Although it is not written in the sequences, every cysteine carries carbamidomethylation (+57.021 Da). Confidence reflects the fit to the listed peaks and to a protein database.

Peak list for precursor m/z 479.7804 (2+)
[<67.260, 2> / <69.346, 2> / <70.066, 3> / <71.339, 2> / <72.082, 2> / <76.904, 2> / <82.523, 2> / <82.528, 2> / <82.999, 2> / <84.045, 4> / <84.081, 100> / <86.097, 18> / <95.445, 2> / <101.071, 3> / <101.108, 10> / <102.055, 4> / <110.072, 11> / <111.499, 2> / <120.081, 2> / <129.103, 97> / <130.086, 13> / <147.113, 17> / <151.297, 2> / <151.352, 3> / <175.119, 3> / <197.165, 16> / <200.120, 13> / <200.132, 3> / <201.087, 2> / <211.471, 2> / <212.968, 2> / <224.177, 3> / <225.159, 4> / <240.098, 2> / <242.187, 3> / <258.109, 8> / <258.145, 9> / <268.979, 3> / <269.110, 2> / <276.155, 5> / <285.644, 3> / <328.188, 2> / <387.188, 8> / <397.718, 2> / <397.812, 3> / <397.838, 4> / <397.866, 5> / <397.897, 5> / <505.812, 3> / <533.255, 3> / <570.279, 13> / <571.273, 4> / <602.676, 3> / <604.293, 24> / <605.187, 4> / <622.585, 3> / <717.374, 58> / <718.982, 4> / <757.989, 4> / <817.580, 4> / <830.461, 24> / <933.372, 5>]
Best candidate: KLIEAQEK
Confidence: 0.98
Monoisotopic mass: 957.5495 Da
Precursor error: -3.4 ppm
Intensity explained: 70%
Backbone bonds with an ion: 5 of 7
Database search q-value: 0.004
Protein match: ABC transporter ATP-binding protein/permease (TPE_0953, S6A897)
Residues: 568-575
Measured neutral mass: 957.546 Da
Order taken from the database: E4-Q6
Peak annotations:
84.05	imm E-H2O
84.08	imm K-NH3
86.10	imm L/I
101.07	imm Q
101.11	a1
102.06	imm E
129.10	y1-H2O
130.09	y1-NH3
147.11	y1
224.18	b2-H2O
225.16	b2-NH3
242.19	b2
258.15	y2-H2O
276.16	y2
387.19	y3-NH3
604.29	y5
717.37	y6
830.46	y7

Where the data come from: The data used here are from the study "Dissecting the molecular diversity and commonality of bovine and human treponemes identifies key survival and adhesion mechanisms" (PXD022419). Sample conditions: organism: Treponema phagedenis; material: cell pellet. Digestion: trypsin. The mass spectrometer was Q Exactive.